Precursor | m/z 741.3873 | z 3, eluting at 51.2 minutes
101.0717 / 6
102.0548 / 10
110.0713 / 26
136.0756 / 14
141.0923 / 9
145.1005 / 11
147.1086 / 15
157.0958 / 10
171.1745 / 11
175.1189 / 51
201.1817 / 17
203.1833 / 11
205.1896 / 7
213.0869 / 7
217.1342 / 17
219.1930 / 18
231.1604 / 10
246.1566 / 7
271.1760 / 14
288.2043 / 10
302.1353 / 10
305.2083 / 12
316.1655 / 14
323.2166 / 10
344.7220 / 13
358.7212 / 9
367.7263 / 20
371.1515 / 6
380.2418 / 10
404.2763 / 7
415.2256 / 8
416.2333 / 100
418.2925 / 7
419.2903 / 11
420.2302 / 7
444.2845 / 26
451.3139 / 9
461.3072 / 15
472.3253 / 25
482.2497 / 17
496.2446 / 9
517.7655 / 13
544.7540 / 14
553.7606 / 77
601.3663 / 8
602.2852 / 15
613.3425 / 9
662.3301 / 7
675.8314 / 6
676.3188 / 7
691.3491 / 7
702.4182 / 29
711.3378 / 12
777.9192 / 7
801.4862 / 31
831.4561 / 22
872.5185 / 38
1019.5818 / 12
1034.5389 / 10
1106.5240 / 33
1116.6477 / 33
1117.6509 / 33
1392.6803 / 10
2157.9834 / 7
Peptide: [iTRAQ8plex]-RPSAN[Deamidated]C[Carbamidomethyl]DPFAVTEALIR - firm
Formula: C89[13C]7H156N27[15N]O30S; Monoisotopic mass: 2221.1468 Da; Explained intensity: 61%; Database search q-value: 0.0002; Protein match: Glutamine synthetase (GLUL, A0A452G2Q3); Measured neutral mass: 2221.140 Da
Peak identities:
102.05: imm E
175.12: y1
213.09: DP internal
231.16: b1++
271.18: y2-NH3
288.20: y2
302.14: TEA internal
316.17: PFA internal
358.72: b4++
416.23: b5++
461.31: b1
472.33: y4
496.24: b6++
544.75: b7-H2O++
553.76: b7++
601.37: y5
602.29: b8++
675.83: b9++
702.42: y6
711.34: b10++
801.49: y7
831.46: b5
872.52: y8
1019.58: y9
1106.52: b7
1116.65: y10
1117.65: y10 isotope

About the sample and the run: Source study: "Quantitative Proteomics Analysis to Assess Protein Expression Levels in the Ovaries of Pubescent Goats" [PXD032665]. Source species: Capra hircus. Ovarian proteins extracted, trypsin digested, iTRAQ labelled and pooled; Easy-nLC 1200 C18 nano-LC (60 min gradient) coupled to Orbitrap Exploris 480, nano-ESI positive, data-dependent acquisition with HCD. Conditions of this sample: strain: Anhui white goat; material: ovary; itraq mix: prepubertal and pubertal ovaries. Protein cleavage by trypsin.